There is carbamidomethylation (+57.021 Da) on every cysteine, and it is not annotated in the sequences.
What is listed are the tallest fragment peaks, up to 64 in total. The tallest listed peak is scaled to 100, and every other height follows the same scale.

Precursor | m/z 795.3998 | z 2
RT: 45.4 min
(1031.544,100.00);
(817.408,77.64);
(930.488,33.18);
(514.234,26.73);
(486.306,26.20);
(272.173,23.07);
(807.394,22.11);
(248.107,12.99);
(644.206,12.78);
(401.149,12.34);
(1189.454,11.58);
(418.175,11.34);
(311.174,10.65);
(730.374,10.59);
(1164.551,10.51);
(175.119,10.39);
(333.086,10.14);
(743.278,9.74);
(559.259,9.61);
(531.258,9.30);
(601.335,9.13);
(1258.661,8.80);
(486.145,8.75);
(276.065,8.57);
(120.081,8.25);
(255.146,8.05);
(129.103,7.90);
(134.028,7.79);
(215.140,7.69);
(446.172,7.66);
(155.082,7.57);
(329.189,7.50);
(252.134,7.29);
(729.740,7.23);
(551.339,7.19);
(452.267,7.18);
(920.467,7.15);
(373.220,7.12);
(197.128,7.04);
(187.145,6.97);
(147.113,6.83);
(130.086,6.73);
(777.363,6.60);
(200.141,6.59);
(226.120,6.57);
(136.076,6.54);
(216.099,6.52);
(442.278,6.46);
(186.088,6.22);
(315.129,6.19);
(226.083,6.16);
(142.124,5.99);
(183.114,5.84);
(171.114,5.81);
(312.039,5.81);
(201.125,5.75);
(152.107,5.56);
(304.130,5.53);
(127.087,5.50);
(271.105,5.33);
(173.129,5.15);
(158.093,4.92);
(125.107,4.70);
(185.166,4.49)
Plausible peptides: {"LGCN(deam)ITISEDITPR": 0.99}
Modifications: deamidation on N4
Calculated monoisotopic mass: 1588.7767 Da
Share of listed intensity explained: 55%
Cleavages seen: 11 of 13
Protein match: AMSH-like protease (STAMBPL1, Q96FJ0)
Location: 36-49
Measured neutral mass: 1588.785 Da
Fragment annotation:
(1031.544,100.00) = y9;
(817.408,77.64) = y7;
(930.488,33.18) = y8;
(514.234,26.73) = ?;
(486.306,26.20) = y4;
(272.173,23.07) = y2;
(807.394,22.11) = ?;
(248.107,12.99) = ?;
(644.206,12.78) = ?;
(401.149,12.34) = ?;
(1189.454,11.58) = ?;
(418.175,11.34) = a4;
(311.174,10.65) = ?;
(730.374,10.59) = y6;
(1164.551,10.51) = ?;
(175.119,10.39) = y1;
(333.086,10.14) = GCN(deam) internal;
(743.278,9.74) = ?;
(559.259,9.61) = b5;
(531.258,9.30) = a5;
(601.335,9.13) = y5;
(1258.661,8.80) = ?;
(486.145,8.75) = ?;
(276.065,8.57) = CN(deam) internal;
(120.081,8.25) = ?;
(255.146,8.05) = y2-NH3;
(129.103,7.90) = ?;
(134.028,7.79) = ?;
(215.140,7.69) = IT internal;
(446.172,7.66) = b4;
(155.082,7.57) = ?;
(329.189,7.50) = ?;
(252.134,7.29) = ?;
(729.740,7.23) = ?;
(551.339,7.19) = ?;
(452.267,7.18) = ?;
(920.467,7.15) = ?;
(373.220,7.12) = y3;
(197.128,7.04) = IT-H2O internal;
(187.145,6.97) = IT-CO internal;
(147.113,6.83) = ?;
(130.086,6.73) = ?;
(777.363,6.60) = ?;
(200.141,6.59) = ?;
(226.120,6.57) = ?;
(136.076,6.54) = ?;
(216.099,6.52) = ?;
(442.278,6.46) = ?;
(186.088,6.22) = ?;
(315.129,6.19) = ?;
(226.083,6.16) = ?;
(142.124,5.99) = ?;
(183.114,5.84) = IS-H2O internal;
(171.114,5.81) = b2;
(312.039,5.81) = ?;
(201.125,5.75) = IS internal;
(152.107,5.56) = ?;
(304.130,5.53) = ?;
(127.087,5.50) = ?;
(271.105,5.33) = ?;
(173.129,5.15) = IS-CO internal;
(158.093,4.92) = y1-NH3;
(125.107,4.70) = ?;
(185.166,4.49) = ?

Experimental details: Sampled organism(s): Homo sapiens. Protein cleavage by trypsin. Ion dissociation was performed by HCD.